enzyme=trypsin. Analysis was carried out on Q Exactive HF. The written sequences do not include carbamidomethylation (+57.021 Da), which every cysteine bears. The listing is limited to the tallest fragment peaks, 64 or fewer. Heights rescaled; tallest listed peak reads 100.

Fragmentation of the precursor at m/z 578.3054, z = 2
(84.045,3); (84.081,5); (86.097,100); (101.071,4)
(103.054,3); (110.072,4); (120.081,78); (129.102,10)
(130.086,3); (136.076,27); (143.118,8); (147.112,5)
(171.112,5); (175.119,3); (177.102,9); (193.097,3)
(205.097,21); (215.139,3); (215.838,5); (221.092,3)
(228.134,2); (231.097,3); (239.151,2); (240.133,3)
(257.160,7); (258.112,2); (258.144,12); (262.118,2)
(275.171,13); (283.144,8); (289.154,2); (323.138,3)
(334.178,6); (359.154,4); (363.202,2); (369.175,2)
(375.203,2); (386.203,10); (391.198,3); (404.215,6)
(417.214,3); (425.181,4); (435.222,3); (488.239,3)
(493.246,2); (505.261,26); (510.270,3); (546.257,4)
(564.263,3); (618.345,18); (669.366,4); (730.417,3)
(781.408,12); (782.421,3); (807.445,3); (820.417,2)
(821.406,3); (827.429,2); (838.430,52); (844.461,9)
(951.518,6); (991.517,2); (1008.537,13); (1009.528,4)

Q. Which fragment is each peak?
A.
- y1 +K, 147.112
- y2 +Q, 275.171
- y3 +E, 404.215
- y4 +T, 505.261
- y5 +I, 618.345
- y6 +Y, 781.408
- y7 +G, 838.430
- y8 +I, 951.518
- y9 +G, 1008.537
- b2 +FG, 205.097
- b4 +IG, 375.203
- y1-H2O, 129.102
- y1-NH3, 130.086
- y2-H2O, 257.160
- y2-NH3, 258.144
- y3-H2O, 386.203
- y4-NH3, 488.239
- y7-H2O, 820.417
- y7-NH3, 821.406
- y9-NH3, 991.517
- a2, 177.102
- internal GI-CO, 143.118
- internal GI, 171.112
- internal GY-CO, 193.097
- internal IT, 215.139
- internal GY, 221.092
- internal GIG, 228.134
- internal TE, 231.097
- internal IGY, 334.178
- internal TEQ, 359.154
- internal GIGY, 391.198
- internal GYIT, 435.222
- imm E-H2O, 84.045
- imm K-NH3, 84.081
- imm L/I, 86.097
- imm Q, 101.071
- imm F, 120.081
- imm Y, 136.076

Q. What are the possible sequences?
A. FGIGYITEQK [firm, 99%]

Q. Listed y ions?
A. y1, y2, y3, y4, y5, y6, y7, y8 and y9.

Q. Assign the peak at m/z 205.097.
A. The peak at m/z 205.097 belongs to b2, i.e. the first 2 residues (FG), charge 1+.

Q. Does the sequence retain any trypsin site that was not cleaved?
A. Missed sites: 0.

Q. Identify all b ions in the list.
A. b2 and b4.